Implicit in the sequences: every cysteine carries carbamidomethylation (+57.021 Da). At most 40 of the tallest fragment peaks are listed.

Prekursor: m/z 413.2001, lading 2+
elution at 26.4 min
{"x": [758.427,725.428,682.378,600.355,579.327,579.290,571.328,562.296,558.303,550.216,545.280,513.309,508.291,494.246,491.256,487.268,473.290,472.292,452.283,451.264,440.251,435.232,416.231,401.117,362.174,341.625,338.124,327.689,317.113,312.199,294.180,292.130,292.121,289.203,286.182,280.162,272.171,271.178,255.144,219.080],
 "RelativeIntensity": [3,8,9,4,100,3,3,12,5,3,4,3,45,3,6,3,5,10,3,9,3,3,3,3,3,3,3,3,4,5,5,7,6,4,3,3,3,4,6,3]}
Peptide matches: {"DMAGYLR": "highly likely, 95%"}
Mods: none; Formula: C35H56N10O11S; Monoisotopic mass: 824.3851 Da; Intensity explained: 59%; Cleavages seen: 3 of 6; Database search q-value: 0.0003; From protein: UDP-N-acetylglucosamine--N-acetylmuramyl-(pentapeptide) pyrophosphoryl-undecaprenol N-acetylglucosamine transferase (murG, B8H091); Neutral mass: 824.386 Da; Order not fixed by the main ion series: D1-M2, Y5-R7
What each peak is:
* 219.080 = a2
* 271.178 = y2-17
* 292.130 = internal-AGY
* 451.264 = y3
* 491.256 = y4-17
* 508.291 = y4
* 562.296 = y5-17
* 579.327 = y5

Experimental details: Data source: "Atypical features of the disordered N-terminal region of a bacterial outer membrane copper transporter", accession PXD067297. This sample is of Caulobacter vibrioides NA1000 origin. Recorded for this sample: strain: NA1000; medium: PYE. Digest: trypsin. The data come from timsTOF Pro.